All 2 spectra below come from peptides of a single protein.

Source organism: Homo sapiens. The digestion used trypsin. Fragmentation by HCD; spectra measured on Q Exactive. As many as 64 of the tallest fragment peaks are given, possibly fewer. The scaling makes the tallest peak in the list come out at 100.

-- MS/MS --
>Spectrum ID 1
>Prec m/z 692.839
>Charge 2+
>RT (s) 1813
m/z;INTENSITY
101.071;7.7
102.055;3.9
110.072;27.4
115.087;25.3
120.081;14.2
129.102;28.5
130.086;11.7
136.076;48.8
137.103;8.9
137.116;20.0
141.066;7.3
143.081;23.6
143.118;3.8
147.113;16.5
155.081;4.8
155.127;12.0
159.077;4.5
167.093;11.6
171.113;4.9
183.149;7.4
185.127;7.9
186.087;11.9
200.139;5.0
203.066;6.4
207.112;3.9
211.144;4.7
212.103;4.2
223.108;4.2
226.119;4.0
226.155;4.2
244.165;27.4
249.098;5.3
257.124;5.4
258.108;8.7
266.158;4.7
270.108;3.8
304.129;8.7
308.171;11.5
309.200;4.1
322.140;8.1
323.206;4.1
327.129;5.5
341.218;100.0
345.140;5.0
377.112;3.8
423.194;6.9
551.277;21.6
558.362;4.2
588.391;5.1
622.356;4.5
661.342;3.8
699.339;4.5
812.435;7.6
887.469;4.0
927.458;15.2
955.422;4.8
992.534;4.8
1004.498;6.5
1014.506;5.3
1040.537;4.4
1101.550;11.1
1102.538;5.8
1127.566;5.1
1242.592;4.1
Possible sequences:
  AADSLDTC(cam)PIPPK: strong, 90%
Matched peaks:
* 341.218 = y3
* 129.102 = y1-H2O
* 244.165 = y2
* 115.087 = a2
* 143.081 = b2
* 147.113 = y1
* 927.458 = y8
* 130.086 = y1-NH3
* 258.108 = b3
* 812.435 = y7
* 327.129 = b4-H2O
* 1127.566 = y10
* 345.140 = b4
* 1040.537 = y9
* 226.155 = y2-H2O
* 323.206 = y3-H2O
* 1242.592 = y11
* 377.112 = int(DTC(cam))

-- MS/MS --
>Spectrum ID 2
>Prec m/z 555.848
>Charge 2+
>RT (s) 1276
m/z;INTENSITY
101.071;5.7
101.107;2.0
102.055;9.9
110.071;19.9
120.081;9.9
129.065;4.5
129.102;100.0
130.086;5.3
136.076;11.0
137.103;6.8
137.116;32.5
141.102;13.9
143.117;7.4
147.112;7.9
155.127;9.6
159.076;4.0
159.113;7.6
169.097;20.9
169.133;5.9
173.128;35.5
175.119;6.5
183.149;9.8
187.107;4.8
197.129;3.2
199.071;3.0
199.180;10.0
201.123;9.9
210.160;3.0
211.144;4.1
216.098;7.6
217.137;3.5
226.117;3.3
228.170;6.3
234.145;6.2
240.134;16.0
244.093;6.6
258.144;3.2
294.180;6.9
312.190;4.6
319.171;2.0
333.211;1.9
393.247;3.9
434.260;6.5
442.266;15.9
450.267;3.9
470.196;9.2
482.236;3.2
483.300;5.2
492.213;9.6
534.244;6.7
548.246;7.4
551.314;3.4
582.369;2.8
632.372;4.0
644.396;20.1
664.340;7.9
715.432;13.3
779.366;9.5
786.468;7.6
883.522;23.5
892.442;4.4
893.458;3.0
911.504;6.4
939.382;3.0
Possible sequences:
  KVPAAPITVSK: very strong, 99%
Matched peaks:
* 129.102 = y1-H2O
* 883.522 = y9
* 644.396 = y6
* 240.134 = int(PAA)
* 442.266 = y9²⁺
* 715.432 = y7
* 147.112 = y1
* 786.468 = y8
* 294.180 = int(PIT-H2O)
* 434.260 = y4
* 228.170 = b2
* 234.145 = y2
* 130.086 = y1-NH3
* 312.190 = int(PIT)
* 211.144 = b2-NH3
* 450.267 = b5-NH3
* 551.314 = int(PAAPIT)
* 210.160 = b2-H2O
* 101.107 = a1
* 333.211 = y3

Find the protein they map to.
Zinc finger protein 512B (ZNF512B, Q96KM6).

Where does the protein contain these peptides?
AADSLDTCPIPPK (346-358), KVPAAPITVSK (472-482).

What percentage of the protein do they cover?
Residue count: 24 covered of 892 total (3%).